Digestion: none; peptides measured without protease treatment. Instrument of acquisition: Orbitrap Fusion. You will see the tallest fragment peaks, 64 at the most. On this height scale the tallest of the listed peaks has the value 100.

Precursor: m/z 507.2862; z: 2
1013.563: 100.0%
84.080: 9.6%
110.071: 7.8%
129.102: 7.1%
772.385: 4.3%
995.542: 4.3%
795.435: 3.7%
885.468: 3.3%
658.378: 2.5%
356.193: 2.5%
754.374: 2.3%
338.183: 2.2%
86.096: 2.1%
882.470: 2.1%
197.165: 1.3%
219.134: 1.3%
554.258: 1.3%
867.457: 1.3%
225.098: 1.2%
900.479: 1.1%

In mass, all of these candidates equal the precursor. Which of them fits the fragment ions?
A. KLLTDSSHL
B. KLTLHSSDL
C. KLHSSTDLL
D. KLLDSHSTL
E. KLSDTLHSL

KLSDTLHSL, candidate E. Series b and y, matched ions: 5 for A, 3 for B, 3 for C, 3 for D and 7 for E.

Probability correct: 99%
Ion assignments:
immonium K-NH3	84.080
immonium L/I	86.096
immonium H	110.071
y2	219.134
y3-H2O	338.183
y3	356.193
b6	658.378
y7-H2O	754.374
y7	772.385
b7	795.435
y8-H2O	867.457
b8	882.470
y8	885.468
parent	1013.563